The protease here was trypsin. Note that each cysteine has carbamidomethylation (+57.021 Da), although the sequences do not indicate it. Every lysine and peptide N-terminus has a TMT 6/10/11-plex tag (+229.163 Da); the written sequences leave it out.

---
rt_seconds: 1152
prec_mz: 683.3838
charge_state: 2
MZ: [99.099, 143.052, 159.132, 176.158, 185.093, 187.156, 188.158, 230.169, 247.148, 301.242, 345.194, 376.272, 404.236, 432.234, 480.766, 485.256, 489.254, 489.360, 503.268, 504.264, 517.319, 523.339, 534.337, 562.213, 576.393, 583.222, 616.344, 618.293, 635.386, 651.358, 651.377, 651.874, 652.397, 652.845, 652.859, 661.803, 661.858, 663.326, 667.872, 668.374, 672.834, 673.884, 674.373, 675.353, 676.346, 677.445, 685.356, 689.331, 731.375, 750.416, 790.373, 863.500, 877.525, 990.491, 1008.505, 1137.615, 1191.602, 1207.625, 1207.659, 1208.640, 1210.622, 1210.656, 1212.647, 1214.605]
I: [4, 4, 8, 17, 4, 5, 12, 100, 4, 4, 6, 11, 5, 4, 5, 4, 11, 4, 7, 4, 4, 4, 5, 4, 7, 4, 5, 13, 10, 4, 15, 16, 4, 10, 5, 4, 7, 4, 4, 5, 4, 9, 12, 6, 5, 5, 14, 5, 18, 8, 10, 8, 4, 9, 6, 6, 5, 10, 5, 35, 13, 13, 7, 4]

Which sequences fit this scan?
SGDEATSLK
Estimated probability: 99%

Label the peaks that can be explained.
376.272 is y1; 489.360 is y2; 576.393 is y3; 677.445 is y4; 877.525 is y6; 489.254 is b3; 618.293 is b4; 689.331 is b5; 790.373 is b6; 990.491 is b8; 674.373 is prec-H2O(2+); 230.169 is tag ion

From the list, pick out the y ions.
y1, y2, y3, y4 and y6.

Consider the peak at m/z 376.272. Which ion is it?
The ion y1 accounts for m/z 376.272: the last residue (K), charge 1+.

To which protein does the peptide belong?
Heat shock protein 90 (HaLaN_09850, A0A699YUH6, Haematococcus lacustris), residues 1053 to 1061; the same sequence is also encoded elsewhere (other genes: 1).